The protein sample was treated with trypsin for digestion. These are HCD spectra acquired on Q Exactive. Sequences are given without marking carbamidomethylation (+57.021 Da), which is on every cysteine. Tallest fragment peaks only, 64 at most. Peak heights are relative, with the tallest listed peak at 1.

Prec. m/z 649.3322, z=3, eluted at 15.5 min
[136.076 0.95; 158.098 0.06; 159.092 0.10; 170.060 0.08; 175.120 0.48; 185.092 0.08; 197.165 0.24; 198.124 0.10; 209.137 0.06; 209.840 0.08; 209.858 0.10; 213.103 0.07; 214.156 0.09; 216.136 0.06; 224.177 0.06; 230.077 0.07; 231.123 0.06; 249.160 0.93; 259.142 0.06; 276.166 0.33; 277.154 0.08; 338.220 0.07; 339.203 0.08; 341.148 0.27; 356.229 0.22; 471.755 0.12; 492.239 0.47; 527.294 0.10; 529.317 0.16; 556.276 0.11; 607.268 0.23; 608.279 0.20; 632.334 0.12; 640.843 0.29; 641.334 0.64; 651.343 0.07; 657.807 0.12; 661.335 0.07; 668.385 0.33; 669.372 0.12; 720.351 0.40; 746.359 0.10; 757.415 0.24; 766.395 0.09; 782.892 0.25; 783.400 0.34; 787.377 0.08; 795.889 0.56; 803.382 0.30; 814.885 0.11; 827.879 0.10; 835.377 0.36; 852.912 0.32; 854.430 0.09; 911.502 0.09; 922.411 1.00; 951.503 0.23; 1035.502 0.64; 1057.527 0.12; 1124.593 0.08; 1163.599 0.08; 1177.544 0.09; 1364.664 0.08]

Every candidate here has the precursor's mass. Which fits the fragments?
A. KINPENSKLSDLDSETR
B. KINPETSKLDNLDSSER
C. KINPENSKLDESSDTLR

The answer is KINPENSKLSDLDSETR, option A. In terms of matched b and y ions, the counts are 15 for A, 5 for B and 10 for C.

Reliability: 99%
Labelled peaks: y1 (175.120), SK-18 internal (198.124), SK internal (216.136), b2-18 (224.177), y2-17 (259.142), y2 (276.166), b3-18 (338.220), b3-17 (339.203), NPE internal (341.148), b3 (356.229), y4 (492.239), PENSK internal (556.276), y5 (607.268), y6 (720.351), b7 (783.400), y14-17^2 (787.377), y14^2 (795.889), y7 (835.377), y15^2 (852.912), b8 (911.502), y8 (922.411), y9 (1035.502), y10 (1163.599), y12 (1364.664)